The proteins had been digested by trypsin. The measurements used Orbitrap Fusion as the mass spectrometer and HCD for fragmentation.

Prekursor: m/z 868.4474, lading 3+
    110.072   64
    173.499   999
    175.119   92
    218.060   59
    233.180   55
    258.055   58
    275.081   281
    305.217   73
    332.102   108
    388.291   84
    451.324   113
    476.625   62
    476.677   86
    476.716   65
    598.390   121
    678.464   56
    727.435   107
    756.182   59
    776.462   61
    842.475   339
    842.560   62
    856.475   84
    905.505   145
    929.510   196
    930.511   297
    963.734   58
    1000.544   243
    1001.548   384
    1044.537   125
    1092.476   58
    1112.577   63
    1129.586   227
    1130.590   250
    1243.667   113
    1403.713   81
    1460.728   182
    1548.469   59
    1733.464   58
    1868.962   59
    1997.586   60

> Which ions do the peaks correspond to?
y1 = 451.324; y2 = 598.390; y3 = 727.435; y4 = 856.475; y6 = 1044.537; y14²⁺ = 1130.590; b4 = 776.462; b5 = 905.505; tag ion = 305.217

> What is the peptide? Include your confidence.
NTQK(tmtpro)EPISDNQGMEEFK(tmtpro) (confidence 0.99)

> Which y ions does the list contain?
y1, y2, y3, y4, y6 and y14.

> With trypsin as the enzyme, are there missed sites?
1 altogether: after K4.

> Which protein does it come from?
Proliferation marker protein Ki-67 (Mki67, E9PVX6), residues 2585 to 2601.

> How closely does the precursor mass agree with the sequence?
Error in ppm: +0.4 (calculated m/z 868.4471).